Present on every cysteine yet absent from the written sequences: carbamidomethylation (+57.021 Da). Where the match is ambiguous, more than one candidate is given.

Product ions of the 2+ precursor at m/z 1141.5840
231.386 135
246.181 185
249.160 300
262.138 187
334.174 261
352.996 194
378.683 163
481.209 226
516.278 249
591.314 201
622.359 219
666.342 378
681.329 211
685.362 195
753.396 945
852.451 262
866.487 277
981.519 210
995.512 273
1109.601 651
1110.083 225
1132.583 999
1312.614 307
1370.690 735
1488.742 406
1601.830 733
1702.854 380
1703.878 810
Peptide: LYGM[+15.9949]VTLDQIHEIMQTFVK
Posterior probability: 99%
PTMs: oxidation on M4
Formula: C103H164N24O30S2
Error: +2.1 ppm
Explained intensity: 55%
Protein: 3-dehydroquinate dehydratase (aroQ, Q48255)
Position in protein: 21-39
Taxon: Helicobacter pylori
Neutral mass: 2281.153 Da
Order not fixed by the main ion series: L1-G3, D8-I10, Q15-F17, V18-K19
Peak labels:
246.18: y2
249.16: a2
334.17: b3
481.21: b4
516.28: b5-CH4SO
622.36: y5
681.33: b6
753.40: y6
866.49: y7
995.51: y8
1132.58: y9
1488.74: y12
1601.83: y13
1702.85: y14

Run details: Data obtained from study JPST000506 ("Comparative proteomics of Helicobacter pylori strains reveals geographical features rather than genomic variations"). Conditions of this sample: organism: Helicobacter pylori. Digested with trypsin.